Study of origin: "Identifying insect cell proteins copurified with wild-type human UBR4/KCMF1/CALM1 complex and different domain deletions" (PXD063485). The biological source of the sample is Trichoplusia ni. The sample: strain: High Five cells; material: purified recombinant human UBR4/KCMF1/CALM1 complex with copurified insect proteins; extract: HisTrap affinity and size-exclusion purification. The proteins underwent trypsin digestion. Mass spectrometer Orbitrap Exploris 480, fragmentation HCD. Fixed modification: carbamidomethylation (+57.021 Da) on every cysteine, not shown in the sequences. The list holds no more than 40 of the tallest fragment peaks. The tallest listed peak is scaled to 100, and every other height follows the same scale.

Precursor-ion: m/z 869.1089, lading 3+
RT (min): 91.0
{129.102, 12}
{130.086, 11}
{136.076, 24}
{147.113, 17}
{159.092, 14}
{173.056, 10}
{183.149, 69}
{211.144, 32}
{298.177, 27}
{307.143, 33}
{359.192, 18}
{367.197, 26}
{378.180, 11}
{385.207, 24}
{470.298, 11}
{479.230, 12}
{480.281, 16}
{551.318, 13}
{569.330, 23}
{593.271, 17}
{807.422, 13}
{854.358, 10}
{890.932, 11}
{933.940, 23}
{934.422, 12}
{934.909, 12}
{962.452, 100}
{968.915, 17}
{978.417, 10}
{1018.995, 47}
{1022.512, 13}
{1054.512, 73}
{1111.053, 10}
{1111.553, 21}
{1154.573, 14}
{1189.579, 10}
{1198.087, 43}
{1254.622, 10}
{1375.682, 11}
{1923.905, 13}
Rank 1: PLSSIAIGSAEGFNQAERAINTACK
Reliability: 0.99
PTMs: only the fixed ones | Formula: C110H181N33O38S | Error: +3.2 ppm | Matched intensity: 82% | Backbone bonds with an ion: 14 of 24 | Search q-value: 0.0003 | Organism: Trichoplusia ni | Measured neutral mass: 2604.305 Da | Residues the ladder does not order: S9-F13, N14-I20
Peaks accounted for:
147.113  y1+
307.143  y2+
378.180  y3+
479.230  y4+
593.271  y5+
1375.682  y12+
933.940  y17++
1923.905  y18+
962.452  y18++
1018.995  y19++
1054.512  y20++
1111.053  y21++
1154.573  y22++
1198.087  y23++
1254.622  y24++
211.144  b2+
298.177  b3+
385.207  b4+
569.330  b6+
129.102  y1-H2O+
130.086  y1-NH3+
1189.579  y23-NH3++
367.197  b4-H2O+
480.281  b5-H2O+
551.318  b6-H2O+
183.149  a2+
359.192  internal SSIA
1111.553  y21++ isotope